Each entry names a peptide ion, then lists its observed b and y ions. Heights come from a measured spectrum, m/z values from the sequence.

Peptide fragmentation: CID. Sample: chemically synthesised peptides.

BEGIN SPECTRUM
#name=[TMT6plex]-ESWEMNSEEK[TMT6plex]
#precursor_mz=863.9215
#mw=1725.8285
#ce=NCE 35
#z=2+
Product m/z	RA %	assignment
376.276	100	y1+
505.318	87	y2+
835.436	69	y5+
721.393	58	y4+
1351.567	52	b9+
1222.525	44	b8+
634.361	30	y3+
1006.450	22	b6+
1093.482	19	b7+
761.367	14	b4+
892.407	12	b5+
1368.630	5	y9+
359.213	3	b1+
632.324	3	b3+
684.819	3	y9++
966.476	3	y6+
1095.519	3	y7+
483.742	2	y6++
1281.598	2	y8+
446.245	1	b2+
548.263	1	y7++
641.303	1	y8++
END SPECTRUM

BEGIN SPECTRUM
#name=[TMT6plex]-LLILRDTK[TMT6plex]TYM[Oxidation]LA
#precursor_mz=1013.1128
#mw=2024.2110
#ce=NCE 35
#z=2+
Product m/z	RA %	assignment
838.608	100	b5+
953.635	100	b6+
672.363	80	y9++
912.047	80	b11++
968.589	80	b12++
706.474	40	b8++
971.543	40	y6+
1072.591	40	y7+
756.997	20	b9++
END SPECTRUM

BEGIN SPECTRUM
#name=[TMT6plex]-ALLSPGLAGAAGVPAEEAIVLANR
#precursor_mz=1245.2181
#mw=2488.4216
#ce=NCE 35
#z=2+
Product m/z	RA %	assignment
1182.648	100	y11+
1876.029	84	y20+
614.407	56	b4+
1307.788	56	b13+
1537.833	42	y16+
527.375	35	b3+
1608.870	31	y17+
1338.738	30	y13+
1963.061	30	y21+
952.603	26	b8+
1409.775	25	y14+
881.566	23	b7+
1080.661	21	b10+
414.291	20	b2+
1151.699	20	b11+
1208.720	17	b12+
1480.812	10	y15+
756.473	9	y7+
768.482	9	b6+
885.515	9	y8+
1009.624	8	b9+
1778.976	8	y19+
572.352	7	y5+
938.518	6	y20++
473.283	5	y4+
1281.716	5	y12+
1604.921	5	b16+
1721.954	5	y18+
1733.964	4	b17+
1918.085	4	b19+
685.436	3	y6+
1014.558	3	y9+
769.420	2	y16++
982.034	2	y21++
1475.878	2	b15+
1805.001	2	b18+
360.199	1	y3+
711.460	1	b5+
1085.595	1	y10+
1095.118	1	y23++
END SPECTRUM

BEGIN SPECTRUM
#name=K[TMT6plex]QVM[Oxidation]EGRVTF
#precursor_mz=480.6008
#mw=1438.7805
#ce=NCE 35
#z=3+
Product m/z	RA %	assignment
459.749	100	b6++
637.858	58	b9++
428.205	25	y7++
431.239	25	b5++
708.367	22	y6+
587.334	20	b8++
486.324	17	b2+
366.202	14	y3+
166.086	13	y1+
579.325	12	y5+
585.392	12	b3+
293.200	8	b3++
855.403	8	y7+
267.134	7	y2+
537.800	5	b7++
243.666	3	b2++
354.687	2	y6++
522.303	1	y4+
541.769	1	y9++
954.471	1	y8+
END SPECTRUM

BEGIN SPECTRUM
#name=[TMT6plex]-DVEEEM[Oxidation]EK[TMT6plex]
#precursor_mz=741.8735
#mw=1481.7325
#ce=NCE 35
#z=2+
Product m/z	RA %	assignment
573.308	100	b3+
831.393	89	b5+
702.351	79	b4+
345.197	76	b1+
376.276	60	y1+
910.439	54	y5+
652.354	49	y3+
781.396	41	y4+
1138.550	39	y7+
444.266	36	b2+
505.318	36	y2+
1107.471	33	b7+
1039.482	31	y6+
978.429	10	b6+
569.779	3	y7++
END SPECTRUM

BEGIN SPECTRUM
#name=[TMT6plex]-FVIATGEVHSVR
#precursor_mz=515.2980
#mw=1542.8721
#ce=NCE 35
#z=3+
Product m/z	RA %	assignment
498.278	100	y4+
635.853	81	b10++
597.347	75	y5+
660.428	51	b4+
589.391	49	b3+
442.733	34	y8++
361.219	32	y3+
592.337	32	b9++
947.540	30	b7+
476.307	28	b2+
783.411	25	y7+
761.476	23	b5+
249.643	21	y4++
299.177	21	y5++
175.119	19	y1+
478.251	19	y9++
392.209	17	y7++
685.388	17	b11++
726.389	13	y6+
1046.608	11	b8+
377.239	9	b1+
818.497	9	b6+
884.458	9	y8+
363.698	8	y6++
584.328	6	y11++
955.496	6	y9+
274.187	4	y2+
534.793	4	y10++
END SPECTRUM